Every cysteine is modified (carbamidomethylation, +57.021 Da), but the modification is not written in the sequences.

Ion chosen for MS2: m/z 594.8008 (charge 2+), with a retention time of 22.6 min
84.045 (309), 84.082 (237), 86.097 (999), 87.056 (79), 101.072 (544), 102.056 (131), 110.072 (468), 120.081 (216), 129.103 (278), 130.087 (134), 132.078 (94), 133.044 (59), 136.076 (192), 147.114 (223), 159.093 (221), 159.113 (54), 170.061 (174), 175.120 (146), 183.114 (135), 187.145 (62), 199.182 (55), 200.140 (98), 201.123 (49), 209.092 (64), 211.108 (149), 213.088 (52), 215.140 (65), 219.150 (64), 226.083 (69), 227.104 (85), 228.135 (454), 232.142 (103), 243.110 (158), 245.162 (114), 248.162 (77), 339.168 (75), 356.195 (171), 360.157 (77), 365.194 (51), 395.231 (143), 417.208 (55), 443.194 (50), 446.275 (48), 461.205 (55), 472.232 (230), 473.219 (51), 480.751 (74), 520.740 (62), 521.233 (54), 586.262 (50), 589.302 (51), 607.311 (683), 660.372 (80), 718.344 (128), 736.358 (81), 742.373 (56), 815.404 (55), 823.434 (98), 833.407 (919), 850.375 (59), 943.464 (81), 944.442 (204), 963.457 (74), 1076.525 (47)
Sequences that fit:
- LNQPEPDFTK, near certain
Mods: none; Elemental formula: C53H81N13O18; Calculated monoisotopic mass: 1187.5823 Da; Mass error: +4.0 ppm; Matched intensity: 71%; Bonds covered: 7 of 9; Protein match: Unconventional myosin-Id (MYO1D, A0A9L0RAJ5); Protein positions: 1010-1019; Organism: Equus caballus; Order not fixed by the main ion series: L1-N2, P6-D7
Assigned peaks: 86.097: imm. L/I | 833.407: y7+ | 607.311: y5+ | 101.072: imm. Q | 228.135: b2+ | 84.045: imm. E-H2O | 129.103: y1-H2O+ | 84.082: imm. K-NH3 | 472.232: y8-H2O++ | 147.114: y1+ | 120.081: imm. F | 944.442: y8-NH3+ | 356.195: b3+ | 243.110: int(NQ) | 211.108: b2-NH3+ | 395.231: y3+ | 130.087: y1-NH3+ | 102.056: imm. E | 718.344: y6-H2O+ | 200.140: a2+ | 227.104: int(PE) | 943.464: y8-H2O+ | 736.358: y6+ | 87.056: imm. N | 360.157: int(PDF) | 248.162: y2+ | 339.168: b3-NH3+ | 209.092: int(PE-H2O) | 461.205: int(PDFT) | 417.208: y7++ | 815.404: y7-H2O+ | 213.088: int(PD) | 589.302: y5-H2O+

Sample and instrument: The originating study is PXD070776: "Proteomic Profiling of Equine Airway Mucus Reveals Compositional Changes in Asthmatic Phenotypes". Sample organism: Equus caballus. Enzyme used for proteolysis: trypsin. Spectra were recorded on Q Exactive HF using HCD fragmentation.